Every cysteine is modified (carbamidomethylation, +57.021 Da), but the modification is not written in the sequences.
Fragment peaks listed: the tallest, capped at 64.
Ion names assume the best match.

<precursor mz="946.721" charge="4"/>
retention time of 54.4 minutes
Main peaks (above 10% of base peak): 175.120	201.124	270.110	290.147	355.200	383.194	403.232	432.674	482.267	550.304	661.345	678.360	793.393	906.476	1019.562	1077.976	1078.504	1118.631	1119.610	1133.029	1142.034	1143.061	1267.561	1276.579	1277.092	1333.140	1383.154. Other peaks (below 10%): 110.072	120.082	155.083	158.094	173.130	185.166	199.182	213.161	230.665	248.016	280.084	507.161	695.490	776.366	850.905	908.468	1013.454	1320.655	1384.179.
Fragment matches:
m/z 175.12: y1
m/z 290.15: y2
m/z 403.23: y3
m/z 550.30: y4
m/z 678.36: y5
m/z 793.39: y6
m/z 906.48: y7
m/z 1019.56: y8
m/z 1118.63: y9
m/z 1078.50: b19^2
m/z 1277.09: b23^2
m/z 1383.15: b25^2
m/z 158.09: y1-NH3
m/z 661.35: y5-NH3
m/z 776.37: y6-NH3
m/z 1013.45: b18-NH3^2
m/z 155.08: internal-PG
m/z 173.13: internal-VT-CO
m/z 185.17: internal-VI-CO
m/z 201.12: internal-VT
m/z 213.16: internal-VI
m/z 270.11: internal-PGD
m/z 383.19: internal-PGDI
m/z 482.27: internal-PGDIV
m/z 110.07: imm. H
m/z 120.08: imm. F
First choice: [Acetyl]-EGCTHVIVTTACGSLREEIQPGDIVIIDQFIDR
How sure: strong
Not ruled out: none close
PTMs: acetylation on the N-terminus | Elemental formula: C162H263N45O55S2 | Calculated mass: 3782.8608 Da | Backbone bonds with an ion: 11 of 32 | Source protein: S-methyl-5'-thioadenosine phosphorylase (MTAP, Q13126) | Protein positions: 84-116 | Taxon: Homo sapiens | Precursor neutral mass: 3782.855 Da | Order not shown by the fragments: E1-I19, Q20-D23

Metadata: The biological material was derived from Homo sapiens. Frag. method: HCD.